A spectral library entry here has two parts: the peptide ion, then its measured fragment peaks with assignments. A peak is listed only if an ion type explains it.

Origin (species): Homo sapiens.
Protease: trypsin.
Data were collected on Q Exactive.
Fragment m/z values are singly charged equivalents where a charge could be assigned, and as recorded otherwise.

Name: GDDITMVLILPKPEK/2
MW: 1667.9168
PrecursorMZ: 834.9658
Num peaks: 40
129.102 360 y1-H2O+
130.086 50 y1-NH3+
147.112 125 y1+
173.055 101 b2+
199.180 38 LI-CO internal
201.123 64 DI-CO internal
215.139 47 IT internal
226.154 649 PK internal
227.103 50 PE internal
227.174 44 LI internal
229.118 46 DI internal
233.094 108 TM internal
288.082 624 b3+
326.242 31 VLI internal
330.165 45 DIT internal
332.161 36 TMV internal
339.238 141 LPK internal
355.200 55 y3-H2O+
373.170 135 a4+
373.209 883 y3+
401.165 148 b4+
445.246 116 ITMV internal
474.221 32 a5+
484.205 101 b5-H2O+
501.299 63 y4+
502.215 138 b5+
598.355 999 y5+
615.244 115 b6-H2O+
633.251 52 b6+
711.440 396 y6+
714.311 129 b7-H2O+
732.321 104 b7+
824.523 329 y7+
827.395 62 b8-H2O+
845.405 111 b8+
937.611 619 y8+
958.485 38 b9+
1036.675 438 y9+
1167.712 302 y10+
1268.767 414 y11+
Estimated probability: 99%